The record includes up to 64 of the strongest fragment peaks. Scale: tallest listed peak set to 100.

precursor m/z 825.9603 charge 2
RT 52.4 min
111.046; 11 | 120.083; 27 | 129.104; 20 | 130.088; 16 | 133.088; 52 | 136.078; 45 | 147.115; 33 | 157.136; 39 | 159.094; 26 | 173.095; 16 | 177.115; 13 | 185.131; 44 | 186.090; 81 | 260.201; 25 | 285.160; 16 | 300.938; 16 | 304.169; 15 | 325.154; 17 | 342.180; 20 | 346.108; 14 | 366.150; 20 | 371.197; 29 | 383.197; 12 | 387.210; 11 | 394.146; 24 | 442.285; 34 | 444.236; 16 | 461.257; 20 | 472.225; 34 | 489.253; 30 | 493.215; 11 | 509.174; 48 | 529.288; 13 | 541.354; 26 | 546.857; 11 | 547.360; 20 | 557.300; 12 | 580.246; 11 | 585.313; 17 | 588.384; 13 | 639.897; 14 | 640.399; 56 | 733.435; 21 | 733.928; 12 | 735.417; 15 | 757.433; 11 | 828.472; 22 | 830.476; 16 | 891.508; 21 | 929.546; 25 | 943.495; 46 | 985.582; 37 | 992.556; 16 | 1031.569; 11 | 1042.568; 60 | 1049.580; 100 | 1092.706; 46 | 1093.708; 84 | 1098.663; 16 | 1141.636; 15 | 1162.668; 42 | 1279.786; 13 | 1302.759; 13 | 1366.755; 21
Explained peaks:
147.115,y1+
260.201,y2+
588.384,y6+
735.417,y7+
891.508,y9+
992.556,y10+
1049.580,y11+
1162.668,y12+
1366.755,y14+
186.090,b2+
285.160,b3+
342.180,b4+
489.253,b5+
129.104,y1-H2O+
130.088,y1-NH3+
985.582,y11-CH4SO+
1031.569,y11-H2O+
1098.663,y12-CH4SO+
1302.759,y14-CH4SO+
325.154,b4-NH3+
472.225,b5-NH3+
585.313,b6-NH3+
461.257,a5+
304.169,VGF internal
120.083,immonium F
Suggested sequence: ANVGFIGTGVM[Oxidation]GTGIIK [very high, 99%]
Elemental formula: C73H123N19O22S; Share of listed intensity explained: 40%; Bonds covered: 11 of 16; From protein: Beta-hydroxyacid dehydrogenase (Acts on 3-hydroxypropionate with NADP) (ohaC, A0A1D2LZN7); Observed mass: 1649.906 Da; Stretches of unproven order: A1-N2, G9-V10, G12-I15

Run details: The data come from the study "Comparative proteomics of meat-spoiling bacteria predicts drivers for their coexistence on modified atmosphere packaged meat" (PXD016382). Conditions of this sample: material: bacterial cells; medium: meat simulation medium; time: exponential growth phase. Cleavage enzyme: trypsin. Instrument = Q Exactive HF-X; fragmentation = HCD.